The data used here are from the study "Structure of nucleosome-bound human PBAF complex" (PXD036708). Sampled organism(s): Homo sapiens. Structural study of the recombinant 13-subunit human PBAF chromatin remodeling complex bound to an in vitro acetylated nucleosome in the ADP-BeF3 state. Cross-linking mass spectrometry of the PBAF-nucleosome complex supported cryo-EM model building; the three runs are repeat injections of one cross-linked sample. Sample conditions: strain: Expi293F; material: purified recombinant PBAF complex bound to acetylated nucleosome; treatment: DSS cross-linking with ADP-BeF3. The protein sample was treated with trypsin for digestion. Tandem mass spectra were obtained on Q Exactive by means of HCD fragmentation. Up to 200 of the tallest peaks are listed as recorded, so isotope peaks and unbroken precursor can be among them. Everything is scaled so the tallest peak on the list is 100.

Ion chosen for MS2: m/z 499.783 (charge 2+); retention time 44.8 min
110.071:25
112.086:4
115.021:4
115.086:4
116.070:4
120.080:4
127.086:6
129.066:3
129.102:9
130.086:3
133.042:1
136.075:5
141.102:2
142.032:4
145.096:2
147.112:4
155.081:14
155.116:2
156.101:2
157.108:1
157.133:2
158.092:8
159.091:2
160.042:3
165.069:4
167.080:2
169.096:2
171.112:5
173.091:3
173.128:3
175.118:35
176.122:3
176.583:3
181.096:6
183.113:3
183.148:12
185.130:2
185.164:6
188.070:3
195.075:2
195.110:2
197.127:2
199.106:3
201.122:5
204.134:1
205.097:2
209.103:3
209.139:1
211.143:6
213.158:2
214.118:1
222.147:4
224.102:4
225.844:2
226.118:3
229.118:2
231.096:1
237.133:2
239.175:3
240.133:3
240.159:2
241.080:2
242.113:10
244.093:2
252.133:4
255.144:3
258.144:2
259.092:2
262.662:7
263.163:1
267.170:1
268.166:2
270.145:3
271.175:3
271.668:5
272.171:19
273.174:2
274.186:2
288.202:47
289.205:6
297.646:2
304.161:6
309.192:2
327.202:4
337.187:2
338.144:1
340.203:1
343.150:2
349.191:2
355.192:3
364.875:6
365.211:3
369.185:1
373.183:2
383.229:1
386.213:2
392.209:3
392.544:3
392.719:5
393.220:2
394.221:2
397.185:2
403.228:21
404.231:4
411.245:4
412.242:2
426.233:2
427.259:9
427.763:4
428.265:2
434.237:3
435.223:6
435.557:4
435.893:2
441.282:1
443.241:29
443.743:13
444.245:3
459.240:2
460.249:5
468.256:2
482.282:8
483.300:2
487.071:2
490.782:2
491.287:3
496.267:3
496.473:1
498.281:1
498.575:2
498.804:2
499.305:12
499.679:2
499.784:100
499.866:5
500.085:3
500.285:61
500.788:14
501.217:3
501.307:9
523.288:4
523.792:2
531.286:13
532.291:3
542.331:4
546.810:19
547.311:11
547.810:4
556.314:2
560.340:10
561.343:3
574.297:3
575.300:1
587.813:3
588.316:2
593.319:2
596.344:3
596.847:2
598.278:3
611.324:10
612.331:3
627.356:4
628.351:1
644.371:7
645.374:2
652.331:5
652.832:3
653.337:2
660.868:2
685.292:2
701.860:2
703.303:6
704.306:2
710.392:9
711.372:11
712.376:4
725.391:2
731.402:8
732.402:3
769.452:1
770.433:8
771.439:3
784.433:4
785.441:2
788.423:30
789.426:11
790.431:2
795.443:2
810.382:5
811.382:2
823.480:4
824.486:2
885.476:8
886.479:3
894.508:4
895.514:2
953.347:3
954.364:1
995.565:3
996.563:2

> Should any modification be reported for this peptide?
No, there is none to report.

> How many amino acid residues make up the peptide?
Length: 10 residues.

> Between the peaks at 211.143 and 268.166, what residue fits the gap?
The gap is 57.023, which matches glycine (G), residue mass 57.021.

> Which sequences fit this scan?
LPGSLAGDLR
Chance of being right: 99%
Could also be: none close

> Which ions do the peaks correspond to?
112.086 → imm. R-NH3
157.108 → y1-H2O
158.092 → y1-NH3
175.118 → y1
176.122 → y1+i
183.148 → a2
211.143 → b2
224.102 → PGS-H2O internal
240.133 → GSL-H2O internal
242.113 → PGS internal
244.093 → AGD internal
258.144 → GSL internal
268.166 → b3
271.175 → y2-NH3
288.202 → y2
289.205 → y2+i
327.202 → a4
337.187 → b4-H2O
355.192 → b4
403.228 → y3
404.231 → y3+i
426.233 → PGSLA internal
434.237 → y9-H2O²⁺
443.241 → y9²⁺
443.743 → y9²⁺+i
444.245 → y9²⁺+2i
460.249 → y4
490.782 → precursor-H2O²⁺
491.287 → precursor-H2O²⁺+i
499.784 → precursor²⁺
500.285 → precursor²⁺+i
500.788 → precursor²⁺+2i
531.286 → y5
532.291 → y5+i
596.344 → b7
644.371 → y6
645.374 → y6+i
711.372 → b8
712.376 → b8+i
731.402 → y7
732.402 → y7+i
788.423 → y8
789.426 → y8+i
790.431 → y8+2i
885.476 → y9
886.479 → y9+i

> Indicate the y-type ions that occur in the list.
y1, y2, y3, y4, y5, y6, y7, y8 and y9.

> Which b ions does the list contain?
b2, b3, b4, b7 and b8.

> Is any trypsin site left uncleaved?
None were missed.

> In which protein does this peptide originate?
SWI/SNF-related matrix-associated actin-dependent regulator of chromatin subfamily A member 4 (SMARCA4, P51532), residues 388 to 397.